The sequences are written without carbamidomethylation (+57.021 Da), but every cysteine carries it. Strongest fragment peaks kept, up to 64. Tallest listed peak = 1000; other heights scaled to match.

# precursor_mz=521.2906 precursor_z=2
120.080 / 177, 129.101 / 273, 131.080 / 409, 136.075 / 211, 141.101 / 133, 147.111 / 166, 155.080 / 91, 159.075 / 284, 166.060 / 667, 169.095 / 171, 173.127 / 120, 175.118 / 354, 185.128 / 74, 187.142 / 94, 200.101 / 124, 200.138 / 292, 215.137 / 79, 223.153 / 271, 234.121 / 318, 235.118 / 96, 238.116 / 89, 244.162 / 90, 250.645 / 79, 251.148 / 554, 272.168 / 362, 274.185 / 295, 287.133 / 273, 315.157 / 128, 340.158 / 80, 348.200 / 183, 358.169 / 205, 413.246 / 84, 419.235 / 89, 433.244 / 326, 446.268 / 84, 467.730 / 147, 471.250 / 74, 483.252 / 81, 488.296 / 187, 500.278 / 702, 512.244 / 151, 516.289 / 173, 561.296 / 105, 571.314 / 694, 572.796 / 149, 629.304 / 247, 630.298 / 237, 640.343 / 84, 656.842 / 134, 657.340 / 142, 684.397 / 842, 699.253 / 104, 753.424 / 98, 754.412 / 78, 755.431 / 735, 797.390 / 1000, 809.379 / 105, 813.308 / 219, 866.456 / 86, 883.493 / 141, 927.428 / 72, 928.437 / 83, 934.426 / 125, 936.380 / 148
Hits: unknown
Precursor neutral mass: 1040.567 Da

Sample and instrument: The proteins had been digested by trypsin. MS instrument: Orbitrap Exploris 480 | fragmentation: HCD.